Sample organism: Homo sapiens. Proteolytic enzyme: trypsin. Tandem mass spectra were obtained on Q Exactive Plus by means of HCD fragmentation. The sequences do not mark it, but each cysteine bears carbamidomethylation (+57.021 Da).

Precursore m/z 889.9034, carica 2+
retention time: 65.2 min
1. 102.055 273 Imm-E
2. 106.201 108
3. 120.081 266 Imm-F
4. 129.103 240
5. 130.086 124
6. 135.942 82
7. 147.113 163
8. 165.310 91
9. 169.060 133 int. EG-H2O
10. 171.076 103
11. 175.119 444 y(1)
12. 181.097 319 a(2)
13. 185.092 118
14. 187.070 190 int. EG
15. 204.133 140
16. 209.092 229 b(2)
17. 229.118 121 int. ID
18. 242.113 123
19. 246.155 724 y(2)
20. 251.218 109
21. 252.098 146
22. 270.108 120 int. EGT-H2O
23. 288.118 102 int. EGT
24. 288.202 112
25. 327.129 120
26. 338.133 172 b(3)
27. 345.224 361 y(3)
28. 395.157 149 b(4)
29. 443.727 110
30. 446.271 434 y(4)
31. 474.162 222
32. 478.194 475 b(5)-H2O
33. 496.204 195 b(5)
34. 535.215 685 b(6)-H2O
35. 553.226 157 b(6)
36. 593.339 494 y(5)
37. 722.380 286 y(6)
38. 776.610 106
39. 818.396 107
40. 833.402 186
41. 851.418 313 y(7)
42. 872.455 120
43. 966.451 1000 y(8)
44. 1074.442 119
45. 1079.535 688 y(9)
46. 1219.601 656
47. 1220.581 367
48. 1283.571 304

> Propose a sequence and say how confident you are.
{"[Gln->pyro-Glu]-QPEGTGM[Oxidation]IDEEFTVAR": 0.99}

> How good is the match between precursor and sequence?
The error is +5.3 ppm relative to the theoretical m/z of 889.8987.

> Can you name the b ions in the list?
b2, b3, b4, b5 and b6.